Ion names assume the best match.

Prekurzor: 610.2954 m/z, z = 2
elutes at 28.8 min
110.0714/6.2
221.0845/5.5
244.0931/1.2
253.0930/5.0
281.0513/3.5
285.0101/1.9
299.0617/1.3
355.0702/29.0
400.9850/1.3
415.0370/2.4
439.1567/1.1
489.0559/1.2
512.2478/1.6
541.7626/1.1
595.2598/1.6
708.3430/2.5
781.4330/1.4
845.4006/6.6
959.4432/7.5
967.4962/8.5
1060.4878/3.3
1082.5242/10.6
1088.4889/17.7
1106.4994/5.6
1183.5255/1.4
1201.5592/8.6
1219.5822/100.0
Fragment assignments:
512.25: y_4
781.43: y_6
967.50: y_8
1082.52: y_9
541.76: y_9^2
253.09: b_2
439.16: b_4
595.26: b_5
708.34: b_6
845.40: b_7
959.44: b_8
1088.49: b_9
1060.49: a_9
1219.58: parent
110.07: H immonium
Top hit: HDADRIHNEL
Chance of being right: 0.99
PTMs: none
Chemical formula: C50H78N18O18
Monoisotopic mass: 1218.5741 Da
Error: +1.7 ppm
Explained intensity: 73%
Organism: Homo sapiens
Observed mass: 1218.576 Da
Residues the ladder does not order: A3-D4

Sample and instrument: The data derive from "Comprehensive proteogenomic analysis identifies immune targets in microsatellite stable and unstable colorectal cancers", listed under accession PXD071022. The sample was sourced from Homo sapiens. Experimental condition: material: primary tumor tissue (colon); clinical group: colorectal adenocarcinoma; extract: HLA class I peptides (W6/32 immunoprecipitation). Protease treatment was omitted before the peptides were measured. These spectra were measured on Orbitrap Ascend.